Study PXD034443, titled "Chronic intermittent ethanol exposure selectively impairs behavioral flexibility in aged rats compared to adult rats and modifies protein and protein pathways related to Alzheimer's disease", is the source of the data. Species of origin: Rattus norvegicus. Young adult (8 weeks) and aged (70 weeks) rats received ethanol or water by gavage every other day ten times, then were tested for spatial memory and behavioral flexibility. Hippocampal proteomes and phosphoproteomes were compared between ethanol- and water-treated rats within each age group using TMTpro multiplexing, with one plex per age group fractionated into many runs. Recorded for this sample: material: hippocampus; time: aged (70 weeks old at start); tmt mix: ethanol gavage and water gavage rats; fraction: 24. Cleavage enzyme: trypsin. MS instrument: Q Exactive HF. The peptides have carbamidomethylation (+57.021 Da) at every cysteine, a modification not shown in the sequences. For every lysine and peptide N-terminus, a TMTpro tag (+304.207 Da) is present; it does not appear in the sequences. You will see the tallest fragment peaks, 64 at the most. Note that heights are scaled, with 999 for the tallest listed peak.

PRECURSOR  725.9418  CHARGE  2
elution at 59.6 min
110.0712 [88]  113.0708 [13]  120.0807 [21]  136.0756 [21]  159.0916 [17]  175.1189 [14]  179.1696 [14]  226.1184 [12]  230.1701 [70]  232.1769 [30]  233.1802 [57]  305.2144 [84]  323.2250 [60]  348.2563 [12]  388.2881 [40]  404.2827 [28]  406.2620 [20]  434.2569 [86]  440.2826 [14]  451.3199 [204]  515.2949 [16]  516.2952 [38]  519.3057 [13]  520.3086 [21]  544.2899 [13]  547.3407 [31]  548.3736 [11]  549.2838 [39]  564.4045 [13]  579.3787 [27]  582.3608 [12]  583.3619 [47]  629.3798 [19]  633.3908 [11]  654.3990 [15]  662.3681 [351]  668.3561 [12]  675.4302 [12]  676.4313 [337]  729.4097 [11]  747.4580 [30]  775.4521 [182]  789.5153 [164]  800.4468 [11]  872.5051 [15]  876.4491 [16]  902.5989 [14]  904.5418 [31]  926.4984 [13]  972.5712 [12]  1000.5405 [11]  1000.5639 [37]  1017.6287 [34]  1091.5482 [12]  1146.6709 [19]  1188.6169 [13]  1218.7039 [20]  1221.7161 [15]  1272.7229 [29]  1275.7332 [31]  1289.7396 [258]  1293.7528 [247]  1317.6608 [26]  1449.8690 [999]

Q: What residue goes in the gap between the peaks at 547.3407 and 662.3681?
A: A gap of 115.0274 fits aspartate (D), residue mass 115.0269.

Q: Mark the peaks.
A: [(451.3199, "y1 +K"), (579.3787, "y2 +Q"), (676.4313, "y3 +P"), (789.5153, "y4 +L"), (904.5418, "y5 +D"), (1017.6287, "y6 +L"), (434.2569, "b1 +E"), (547.3407, "b2 +L"), (662.3681, "b3 +D"), (775.4521, "b4 +L"), (872.5051, "b5 +P"), (1000.5639, "b6 +Q"), (406.2620, "a1"), (747.4580, "a4"), (972.5712, "a6"), (305.2144, "tag ion")]

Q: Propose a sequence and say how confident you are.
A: ELDLPQK
Estimated probability: 99%